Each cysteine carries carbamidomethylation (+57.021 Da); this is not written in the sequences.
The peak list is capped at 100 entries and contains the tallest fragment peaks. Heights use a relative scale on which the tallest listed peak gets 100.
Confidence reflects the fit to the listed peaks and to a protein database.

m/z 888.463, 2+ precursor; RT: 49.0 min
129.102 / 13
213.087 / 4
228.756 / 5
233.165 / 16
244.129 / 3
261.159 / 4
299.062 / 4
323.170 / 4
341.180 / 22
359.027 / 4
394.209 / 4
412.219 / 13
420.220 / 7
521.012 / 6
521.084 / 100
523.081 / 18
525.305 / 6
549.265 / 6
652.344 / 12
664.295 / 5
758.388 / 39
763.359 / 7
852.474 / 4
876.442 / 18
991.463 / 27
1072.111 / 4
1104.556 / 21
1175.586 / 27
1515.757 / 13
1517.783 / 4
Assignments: [(420.220, "y(4)"), (549.265, "y(5)"), (664.295, "y(6)"), (763.359, "y(7)"), (876.442, "y(8)"), (991.463, "y(9)"), (1104.556, "y(10)"), (1175.586, "y(11)"), (652.344, "y(12)++"), (1515.757, "y(14)"), (758.388, "y(14)++"), (261.159, "b(2)"), (233.165, "a(2)"), (213.087, "int. PD"), (244.129, "int. DK"), (341.180, "int. PDK"), (412.219, "int. PDKA"), (525.305, "int. PDKAI")]
Best match: FLPDKAIDLVDEASSR
Probability: 99%
Mods: none
Chemical formula: C78H126N20O27
Share of listed intensity explained: 60%
Bond coverage: 10 of 15
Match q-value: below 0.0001
Source protein: Chaperone protein ClpB (clpB, Q9A9T4)
Residues: 385-400
Precursor neutral mass: 1774.911 Da
Order not shown by the fragments: F1-L2, P3-D4, A13-R16

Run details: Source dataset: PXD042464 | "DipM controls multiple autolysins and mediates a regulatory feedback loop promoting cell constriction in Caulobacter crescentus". Organism of origin: Caulobacter vibrioides. Formaldehyde-crosslinked cells grown in M2G with xylose were lysed (French press, Triton X-100), anti-FLAG magnetic bead pull-down, on-bead trypsin digestion, C18 cleanup, LC-MS/MS on Q Exactive Plus. Conditions of this sample: strain: NA1000 derivative; material: cells; extract: anti-FLAG co-immunoprecipitation after formaldehyde crosslinking. The enzyme used for digestion was trypsin. Data were collected with HCD fragmentation on Q Exactive Plus.